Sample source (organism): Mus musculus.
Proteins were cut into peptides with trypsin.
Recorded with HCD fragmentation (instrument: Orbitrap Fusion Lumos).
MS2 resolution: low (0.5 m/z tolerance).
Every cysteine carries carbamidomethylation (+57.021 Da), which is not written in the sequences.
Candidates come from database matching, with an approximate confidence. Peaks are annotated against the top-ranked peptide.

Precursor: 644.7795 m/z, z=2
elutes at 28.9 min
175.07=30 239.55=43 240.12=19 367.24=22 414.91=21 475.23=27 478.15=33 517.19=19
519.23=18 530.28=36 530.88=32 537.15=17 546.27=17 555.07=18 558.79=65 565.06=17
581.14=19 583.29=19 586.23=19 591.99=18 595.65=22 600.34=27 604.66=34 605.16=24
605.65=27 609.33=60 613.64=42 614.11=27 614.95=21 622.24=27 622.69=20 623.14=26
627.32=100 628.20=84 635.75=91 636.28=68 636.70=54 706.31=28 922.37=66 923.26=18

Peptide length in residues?
Length: 14 residues.

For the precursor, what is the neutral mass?
Result 1287.544 Da; calc: (m/z − 1.00728) × 2.

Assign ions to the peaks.
175.07 [y1]; 706.31 [y8]; 922.37 [y10]; 530.28 [y11++]; 558.79 [y12++]; 609.33 [y13++]; 367.24 [b4]; 583.29 [b6]; 565.06 [b6-H2O]; 635.75 [prec-H2O++]; 923.26 [y10 iso1]

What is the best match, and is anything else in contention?
#1 ATGHSEAGSGSGDR, probability 0.99